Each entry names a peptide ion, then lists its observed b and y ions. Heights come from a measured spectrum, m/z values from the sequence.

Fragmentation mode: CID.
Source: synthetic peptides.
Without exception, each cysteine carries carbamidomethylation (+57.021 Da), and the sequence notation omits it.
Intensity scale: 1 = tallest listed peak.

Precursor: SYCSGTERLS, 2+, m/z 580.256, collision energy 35
m/z 219.134 intensidad 0.03 (y2) / m/z 251.103 intensidad 0.11 (b2) / m/z 303.166 intensidad 0.01 (y5++) /
m/z 375.193 intensidad 0.10 (y7++) / m/z 375.235 intensidad 0.10 (y3) / m/z 411.133 intensidad 0.12 (b3) /
m/z 455.208 intensidad 1.00 (y8++) / m/z 471.193 intensidad 0.09 (b8++) / m/z 498.165 intensidad 0.11 (b4) /
m/z 504.278 intensidad 0.38 (y4) / m/z 527.735 intensidad 0.59 (b9++) / m/z 536.740 intensidad 0.09 (y9++) /
m/z 555.187 intensidad 0.05 (b5) / m/z 605.325 intensidad 0.08 (y5) / m/z 656.234 intensidad 0.05 (b6) /
m/z 662.347 intensidad 0.34 (y6) / m/z 749.379 intensidad 0.45 (y7) / m/z 785.277 intensidad 0.11 (b7) /
m/z 909.409 intensidad 0.42 (y8) / m/z 941.378 intensidad 0.13 (b8) / m/z 1054.462 intensidad 0.02 (b9) /
m/z 1072.473 intensidad 0.01 (y9)

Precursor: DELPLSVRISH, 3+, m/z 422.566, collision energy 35
m/z 122.058 intensidad 0.01 (y2++) / m/z 156.077 intensidad 0.02 (y1) / m/z 243.109 intensidad 0.01 (y2) /
m/z 245.077 intensidad 0.26 (b2) / m/z 306.185 intensidad 0.01 (y5++) / m/z 349.701 intensidad 0.01 (y6++) /
m/z 356.193 intensidad 0.01 (y3) / m/z 358.161 intensidad 0.10 (b3) / m/z 406.243 intensidad 0.02 (y7++) /
m/z 454.769 intensidad 1.00 (y8++) / m/z 455.214 intensidad 1.00 (b4) / m/z 511.311 intensidad 0.94 (y9++) /
m/z 555.811 intensidad 0.03 (b10++) / m/z 568.298 intensidad 0.01 (b5) / m/z 575.833 intensidad 0.01 (y10++) /
m/z 611.362 intensidad 0.01 (y5) / m/z 655.330 intensidad 0.01 (b6) / m/z 698.394 intensidad 0.01 (y6) /
m/z 754.398 intensidad 0.01 (b7) / m/z 811.478 intensidad 0.01 (y7) / m/z 908.531 intensidad 0.01 (y8) /
m/z 1023.583 intensidad 0.01 (b9) / m/z 1150.658 intensidad 0.01 (y10)

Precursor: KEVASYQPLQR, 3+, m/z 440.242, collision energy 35
m/z 175.119 intensidad 0.02 (y1) / m/z 179.110 intensidad 0.01 (b3++) / m/z 257.161 intensidad 0.29 (y4++) /
m/z 258.145 intensidad 0.01 (b2) / m/z 303.178 intensidad 0.03 (y2) / m/z 321.190 intensidad 0.03 (y5++) /
m/z 339.676 intensidad 0.05 (b6++) / m/z 357.213 intensidad 0.06 (b3) / m/z 402.722 intensidad 0.03 (y6++) /
m/z 403.706 intensidad 0.95 (b7++) / m/z 416.262 intensidad 0.06 (y3) / m/z 428.250 intensidad 0.15 (b4) /
m/z 446.238 intensidad 0.01 (y7++) / m/z 452.232 intensidad 0.02 (b8++) / m/z 481.756 intensidad 0.01 (y8++) /
m/z 508.774 intensidad 0.01 (b9++) / m/z 513.314 intensidad 1.00 (y4) / m/z 515.282 intensidad 0.16 (b5) /
m/z 531.291 intensidad 0.01 (y9++) / m/z 572.803 intensidad 0.01 (b10++) / m/z 595.812 intensidad 0.04 (y10++) /
m/z 641.373 intensidad 0.02 (y5) / m/z 678.346 intensidad 0.14 (b6) / m/z 804.436 intensidad 0.01 (y6) /
m/z 806.404 intensidad 0.11 (b7)

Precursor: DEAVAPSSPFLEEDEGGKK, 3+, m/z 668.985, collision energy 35
m/z 245.077 intensidad 0.11 (b2) / m/z 275.208 intensidad 0.01 (y2) / m/z 316.114 intensidad 0.14 (b3) /
m/z 317.164 intensidad 0.02 (y6++) / m/z 332.229 intensidad 0.01 (y3) / m/z 389.251 intensidad 0.01 (y4) /
m/z 415.182 intensidad 0.11 (b4) / m/z 446.206 intensidad 0.02 (y8++) / m/z 486.219 intensidad 0.07 (b5) /
m/z 518.293 intensidad 0.01 (y5) / m/z 576.283 intensidad 0.19 (y10++) / m/z 711.841 intensidad 0.01 (y13++) /
m/z 757.336 intensidad 0.01 (b8) / m/z 760.367 intensidad 0.54 (y14++) / m/z 762.363 intensidad 0.02 (y7) /
m/z 795.886 intensidad 1.00 (y15++) / m/z 845.420 intensidad 0.30 (y16++) / m/z 854.389 intensidad 0.02 (b9) /
m/z 880.939 intensidad 0.33 (y17++) / m/z 891.405 intensidad 0.01 (y8) / m/z 929.921 intensidad 0.02 (b18++) /
m/z 945.460 intensidad 0.01 (y18++) / m/z 1001.457 intensidad 0.01 (b10) / m/z 1004.490 intensidad 0.01 (y9) /
m/z 1114.542 intensidad 0.01 (b11) / m/z 1243.584 intensidad 0.01 (b12) / m/z 1248.611 intensidad 0.01 (y11)

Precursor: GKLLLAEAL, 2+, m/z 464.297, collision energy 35
m/z 132.102 intensidad 0.04 (y1) / m/z 186.124 intensidad 0.09 (b2) / m/z 203.139 intensidad 0.30 (y2) /
m/z 263.192 intensidad 0.01 (b5++) / m/z 299.208 intensidad 0.05 (b3) / m/z 332.182 intensidad 0.54 (y3) /
m/z 363.231 intensidad 0.01 (b7++) / m/z 398.750 intensidad 0.19 (b8++) / m/z 403.219 intensidad 0.78 (y4) /
m/z 412.292 intensidad 0.75 (b4) / m/z 435.787 intensidad 0.01 (y8++) / m/z 516.303 intensidad 0.70 (y5) /
m/z 525.376 intensidad 1.00 (b5) / m/z 596.413 intensidad 0.99 (b6) / m/z 629.387 intensidad 0.07 (y6) /
m/z 725.456 intensidad 0.46 (b7) / m/z 742.471 intensidad 0.14 (y7) / m/z 796.493 intensidad 0.52 (b8)

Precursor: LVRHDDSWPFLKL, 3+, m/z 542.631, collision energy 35
m/z 185.134 intensidad 0.01 (b3++) / m/z 187.144 intensidad 0.01 (y3++) / m/z 213.160 intensidad 0.01 (b2) /
m/z 253.664 intensidad 0.01 (b4++) / m/z 260.197 intensidad 0.07 (y2) / m/z 309.205 intensidad 0.30 (y5++) /
m/z 311.177 intensidad 0.04 (b5++) / m/z 368.690 intensidad 0.27 (b6++) / m/z 373.281 intensidad 0.05 (y3) /
m/z 402.244 intensidad 0.05 (y6++) / m/z 412.206 intensidad 0.18 (b7++) / m/z 445.760 intensidad 0.01 (y7++) /
m/z 503.274 intensidad 0.01 (y8++) / m/z 505.246 intensidad 1.00 (b8++) / m/z 506.320 intensidad 0.08 (b4) /
m/z 520.349 intensidad 0.13 (y4) / m/z 553.773 intensidad 0.04 (b9++) / m/z 560.787 intensidad 0.01 (y9++) /
m/z 617.402 intensidad 0.81 (y5) / m/z 621.347 intensidad 0.02 (b5) / m/z 627.307 intensidad 0.34 (b10++) /
m/z 629.317 intensidad 0.01 (y10++) / m/z 683.849 intensidad 0.35 (b11++) / m/z 707.367 intensidad 0.08 (y11++) /
m/z 736.374 intensidad 0.04 (b6) / m/z 747.896 intensidad 0.08 (b12++) / m/z 756.902 intensidad 0.03 (y12++) /
m/z 803.481 intensidad 0.04 (y6) / m/z 823.406 intensidad 0.13 (b7) / m/z 890.513 intensidad 0.07 (y7) /
m/z 1005.540 intensidad 0.02 (y8) / m/z 1009.485 intensidad 0.21 (b8) / m/z 1106.538 intensidad 0.01 (b9) /
m/z 1120.567 intensidad 0.01 (y9) / m/z 1253.606 intensidad 0.01 (b10) / m/z 1257.626 intensidad 0.01 (y10) /
m/z 1366.690 intensidad 0.01 (b11)

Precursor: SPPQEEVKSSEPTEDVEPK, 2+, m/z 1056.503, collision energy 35
m/z 373.208 intensidad 0.02 (y3) / m/z 410.203 intensidad 0.02 (b4) / m/z 472.277 intensidad 0.14 (y4) /
m/z 522.248 intensidad 0.01 (y9++) / m/z 535.262 intensidad 0.01 (b10++) / m/z 539.246 intensidad 0.05 (b5) /
m/z 587.304 intensidad 0.09 (y5) / m/z 668.289 intensidad 0.09 (b6) / m/z 698.833 intensidad 0.01 (b13++) /
m/z 716.346 intensidad 0.03 (y6) / m/z 763.354 intensidad 0.01 (b14++) / m/z 767.357 intensidad 0.34 (b7) /
m/z 787.383 intensidad 0.01 (y14++) / m/z 817.394 intensidad 0.02 (y7) / m/z 820.868 intensidad 0.04 (b15++) /
m/z 851.905 intensidad 0.03 (y15++) / m/z 870.402 intensidad 0.03 (b16++) / m/z 895.452 intensidad 0.17 (b8) /
m/z 914.447 intensidad 0.55 (y8) / m/z 934.923 intensidad 0.14 (b17++) / m/z 964.460 intensidad 1.00 (y17++) /
m/z 982.484 intensidad 0.14 (b9) / m/z 983.450 intensidad 0.08 (b18++) / m/z 1012.987 intensidad 0.25 (y18++) /
m/z 1043.489 intensidad 0.08 (y9) / m/z 1069.516 intensidad 0.06 (b10) / m/z 1130.521 intensidad 0.26 (y10) /
m/z 1198.559 intensidad 0.39 (b11) / m/z 1217.553 intensidad 0.66 (y11) / m/z 1295.611 intensidad 0.02 (b12) /
m/z 1345.648 intensidad 0.38 (y12) / m/z 1396.659 intensidad 0.02 (b13) / m/z 1444.717 intensidad 0.19 (y13) /
m/z 1525.702 intensidad 0.07 (b14) / m/z 1573.759 intensidad 0.11 (y14) / m/z 1640.729 intensidad 0.21 (b15) /
m/z 1702.802 intensidad 0.03 (y15) / m/z 1739.797 intensidad 0.11 (b16) / m/z 1830.860 intensidad 0.08 (y16) /
m/z 1868.840 intensidad 0.42 (b17) / m/z 1927.913 intensidad 0.12 (y17)

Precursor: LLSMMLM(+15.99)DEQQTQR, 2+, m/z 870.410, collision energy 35
m/z 303.178 intensidad 0.12 (y2) / m/z 314.207 intensidad 0.06 (b3) / m/z 404.225 intensidad 0.48 (y3) /
m/z 445.248 intensidad 0.19 (b4) / m/z 526.227 intensidad 0.01 (y8++) / m/z 532.284 intensidad 0.50 (y4) /
m/z 576.288 intensidad 0.16 (b5) / m/z 582.769 intensidad 0.11 (y9++) / m/z 648.290 intensidad 0.15 (y10++) /
m/z 660.342 intensidad 0.55 (y5) / m/z 689.372 intensidad 0.15 (b6) / m/z 713.810 intensidad 0.28 (y11++) /
m/z 757.326 intensidad 0.73 (y12++) / m/z 789.385 intensidad 0.34 (y6) / m/z 813.868 intensidad 0.06 (y13++) /
m/z 836.408 intensidad 0.20 (b7) / m/z 904.412 intensidad 0.81 (y7) / m/z 951.435 intensidad 0.22 (b8) /
m/z 1051.447 intensidad 1.00 (y8) / m/z 1080.477 intensidad 0.21 (b9) / m/z 1164.531 intensidad 0.88 (y9) /
m/z 1208.536 intensidad 0.26 (b10) / m/z 1295.572 intensidad 0.40 (y10) / m/z 1336.595 intensidad 0.41 (b11) /
m/z 1426.612 intensidad 0.07 (y11) / m/z 1437.642 intensidad 0.13 (b12) / m/z 1513.644 intensidad 0.09 (y12) /
m/z 1565.701 intensidad 0.15 (b13)

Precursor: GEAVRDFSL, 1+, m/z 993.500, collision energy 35
m/z 357.177 intensidad 0.02 (b4) / m/z 481.229 intensidad 0.01 (y4) / m/z 513.278 intensidad 0.12 (b5) /
m/z 628.305 intensidad 0.25 (b6) / m/z 637.330 intensidad 0.03 (y5) / m/z 736.399 intensidad 0.04 (y6) /
m/z 775.373 intensidad 0.06 (b7) / m/z 807.436 intensidad 1.00 (y7) / m/z 862.405 intensidad 0.13 (b8) /
m/z 936.479 intensidad 0.01 (y8)